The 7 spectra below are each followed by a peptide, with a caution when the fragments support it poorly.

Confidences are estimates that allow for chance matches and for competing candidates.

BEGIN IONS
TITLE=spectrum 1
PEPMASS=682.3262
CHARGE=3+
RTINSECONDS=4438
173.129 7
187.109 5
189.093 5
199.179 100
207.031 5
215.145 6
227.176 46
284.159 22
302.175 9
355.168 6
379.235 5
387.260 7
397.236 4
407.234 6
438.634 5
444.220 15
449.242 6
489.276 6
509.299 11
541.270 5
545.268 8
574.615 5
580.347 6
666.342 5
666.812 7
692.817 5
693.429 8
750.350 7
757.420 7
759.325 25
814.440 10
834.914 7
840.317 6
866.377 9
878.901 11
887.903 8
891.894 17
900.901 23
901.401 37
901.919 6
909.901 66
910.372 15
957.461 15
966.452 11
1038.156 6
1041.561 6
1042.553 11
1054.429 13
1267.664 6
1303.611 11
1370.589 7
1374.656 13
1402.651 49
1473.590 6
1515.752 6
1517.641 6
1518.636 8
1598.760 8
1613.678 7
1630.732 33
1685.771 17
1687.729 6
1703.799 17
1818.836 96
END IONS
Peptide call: unidentified
Precursor neutral mass: 2043.957 Da

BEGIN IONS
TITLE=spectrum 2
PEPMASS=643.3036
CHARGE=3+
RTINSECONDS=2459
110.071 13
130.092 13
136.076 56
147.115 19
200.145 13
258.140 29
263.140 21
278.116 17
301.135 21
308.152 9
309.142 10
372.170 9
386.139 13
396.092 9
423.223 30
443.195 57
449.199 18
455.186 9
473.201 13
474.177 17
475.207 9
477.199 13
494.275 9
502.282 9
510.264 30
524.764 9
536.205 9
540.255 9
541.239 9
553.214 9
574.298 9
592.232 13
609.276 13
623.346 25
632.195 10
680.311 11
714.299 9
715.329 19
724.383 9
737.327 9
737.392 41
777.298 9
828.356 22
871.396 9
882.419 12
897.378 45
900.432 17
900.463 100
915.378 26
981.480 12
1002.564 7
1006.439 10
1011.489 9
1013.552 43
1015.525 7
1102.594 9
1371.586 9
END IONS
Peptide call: YHAAPC(+71.04)NSIYNISFEK
Est. probability: 0.90
Modifications: propionamide on C6
Formula: C87H126N22O26S
Calculated mass: 1926.8934 Da
Precursor mass error: -2.3 ppm
Precursor neutral mass: 1926.889 Da
Peaks accounted for: 443.195 = b4, 136.076 = immonium Y, 897.378 = b8-18, 1013.552 = y8, 737.392 = y6, 510.264 = y4, 423.223 = y3, 915.378 = b8, 623.346 = y5, 828.356 = b7, 301.135 = b2, 147.115 = y1, 449.199 = b8-18(2+), 900.432 = y7, 278.116 = int(YN), 110.071 = immonium H, 882.419 = y7-18, 540.255 = b5, 372.170 = b3, 714.299 = b6

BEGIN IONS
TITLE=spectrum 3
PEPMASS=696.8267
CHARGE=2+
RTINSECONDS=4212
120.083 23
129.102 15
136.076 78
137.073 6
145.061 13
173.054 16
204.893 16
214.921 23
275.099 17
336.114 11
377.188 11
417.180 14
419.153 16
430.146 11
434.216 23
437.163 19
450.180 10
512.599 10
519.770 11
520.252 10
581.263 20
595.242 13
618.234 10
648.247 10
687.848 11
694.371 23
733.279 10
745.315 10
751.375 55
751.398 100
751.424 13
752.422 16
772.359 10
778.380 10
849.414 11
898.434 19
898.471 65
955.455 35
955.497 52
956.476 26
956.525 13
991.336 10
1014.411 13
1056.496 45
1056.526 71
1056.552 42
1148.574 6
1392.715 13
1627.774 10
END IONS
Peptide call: DGYTGFGLFQMR isolated at M+1
Est. probability: 0.90
Modifications: none
Formula: C63H90N16O18S
Calculated mass: 1390.6340 Da
Protein's organism: Pan troglodytes
Precursor neutral mass: 1391.639 Da (M+1 peak)
Peaks accounted for: 751.398 = y6, 136.076 = immonium Y, 1056.526 = y9, 898.471 = y7, 955.497 = y8, 694.371 = y5, 120.083 = immonium F, 434.216 = y3, 437.163 = b4, 419.153 = b4-18, 173.054 = b2, 145.061 = a2, 336.114 = b3, 519.770 = y9-18(2+), 520.252 = y9-17(2+)

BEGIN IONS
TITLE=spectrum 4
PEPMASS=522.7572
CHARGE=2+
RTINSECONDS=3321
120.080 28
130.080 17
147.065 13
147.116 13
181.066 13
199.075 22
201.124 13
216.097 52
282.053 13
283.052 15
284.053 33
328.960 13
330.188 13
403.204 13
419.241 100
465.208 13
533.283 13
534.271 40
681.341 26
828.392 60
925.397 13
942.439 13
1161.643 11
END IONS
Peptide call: TNFFSNWK isolated at M+1
Est. probability: 0.99
Modifications: none
Formula: C50H66N12O13
Calculated mass: 1042.4872 Da
Protein's organism: Pan troglodytes
Precursor neutral mass: 1043.500 Da (M+1 peak)
Peaks accounted for: 828.392 = y6, 216.097 = b2, 534.271 = y4, 120.080 = immonium F, 681.341 = y5, 199.075 = b2-17, 942.439 = y7

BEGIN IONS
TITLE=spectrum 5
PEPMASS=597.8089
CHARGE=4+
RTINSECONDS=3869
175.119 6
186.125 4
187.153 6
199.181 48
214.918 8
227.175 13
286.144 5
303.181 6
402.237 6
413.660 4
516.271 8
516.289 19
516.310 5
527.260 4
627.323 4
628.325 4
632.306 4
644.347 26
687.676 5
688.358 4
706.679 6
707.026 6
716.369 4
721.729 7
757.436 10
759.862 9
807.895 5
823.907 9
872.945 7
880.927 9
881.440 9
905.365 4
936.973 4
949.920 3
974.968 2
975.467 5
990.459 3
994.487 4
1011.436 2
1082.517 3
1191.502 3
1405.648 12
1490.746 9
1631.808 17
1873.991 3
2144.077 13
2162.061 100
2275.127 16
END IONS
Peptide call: LITINQQWKPIEELQNVQR + a calcium ion in place of two protons (+37.947 Da) (site open)
Est. probability: 0.90
Protein's organism: Pan troglodytes
Precursor neutral mass: 2387.206 Da
Peaks accounted for: 2162.061 = y17, 199.181 = a2, 644.347 = y5, 516.289 = y4, 1631.808 = b13, 2275.127 = y18, 2144.077 = y17-18, 227.175 = b2, 757.436 = y6, 872.945 = b14(2+), 175.119 = y1, 303.181 = y2, 807.895 = b13-17(2+), 687.676 = y16(3+), 627.323 = y5-17, 936.973 = b15(2+), 632.306 = y10(2+)

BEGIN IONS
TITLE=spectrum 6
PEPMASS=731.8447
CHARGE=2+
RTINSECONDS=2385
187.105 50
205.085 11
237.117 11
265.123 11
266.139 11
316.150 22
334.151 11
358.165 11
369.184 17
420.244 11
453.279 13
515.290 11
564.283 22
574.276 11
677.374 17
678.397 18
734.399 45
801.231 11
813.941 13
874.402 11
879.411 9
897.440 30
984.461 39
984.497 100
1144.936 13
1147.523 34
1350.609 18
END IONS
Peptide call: DVTYSYGLGSC(+71.04)VK
Est. probability: 0.70
Lower-ranked matches: another sequence or form, 0.30
Precursor neutral mass: 1461.675 Da
Peaks accounted for: 984.497 = y9, 187.105 = a2, 734.399 = y7, 1147.523 = y10, 897.440 = y8, 316.150 = b3, 564.283 = y5, 677.374 = y6, 574.276 = y10(2+)

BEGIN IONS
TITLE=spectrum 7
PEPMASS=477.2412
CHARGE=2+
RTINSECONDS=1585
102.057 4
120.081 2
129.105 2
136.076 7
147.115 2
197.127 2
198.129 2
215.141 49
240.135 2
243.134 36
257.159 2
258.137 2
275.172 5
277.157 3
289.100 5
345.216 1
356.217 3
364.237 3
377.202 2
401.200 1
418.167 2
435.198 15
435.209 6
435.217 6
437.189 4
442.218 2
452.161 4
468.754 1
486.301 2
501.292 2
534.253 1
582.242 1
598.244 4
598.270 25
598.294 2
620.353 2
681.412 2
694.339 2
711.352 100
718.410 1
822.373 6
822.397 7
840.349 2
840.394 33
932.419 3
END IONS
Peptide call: LELYC(+57.02)QK
Est. probability: 0.99
Modifications: carbamidomethylation on C5
Formula: C42H68N10O13S
Calculated mass: 952.4688 Da
Precursor mass error: -1.0 ppm
Protein's organism: Pan troglodytes
Precursor neutral mass: 952.468 Da
Peaks accounted for: 711.352 = y5, 215.141 = a2, 243.134 = b2, 840.394 = y6, 598.270 = y4, 435.198 = y3, 136.076 = immonium Y, 822.373 = y6-18, 275.172 = y2, 452.161 = int(YC(+57.02)Q), 437.189 = int(LYC(+57.02)), 356.217 = b3, 277.157 = int(LY), 147.115 = y1

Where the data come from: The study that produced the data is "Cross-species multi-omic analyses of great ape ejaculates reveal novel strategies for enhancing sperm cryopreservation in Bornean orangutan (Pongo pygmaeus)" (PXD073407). The study covers Pan troglodytes and Pongo pygmaeus. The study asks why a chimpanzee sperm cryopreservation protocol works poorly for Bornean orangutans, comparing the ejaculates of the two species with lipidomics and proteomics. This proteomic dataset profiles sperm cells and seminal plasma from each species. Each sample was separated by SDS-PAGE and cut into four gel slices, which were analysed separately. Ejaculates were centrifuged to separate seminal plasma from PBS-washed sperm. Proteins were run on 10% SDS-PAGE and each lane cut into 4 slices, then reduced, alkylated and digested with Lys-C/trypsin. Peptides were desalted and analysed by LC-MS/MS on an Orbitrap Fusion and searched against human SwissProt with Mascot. Protease: trypsin. The instrument used was Orbitrap Fusion.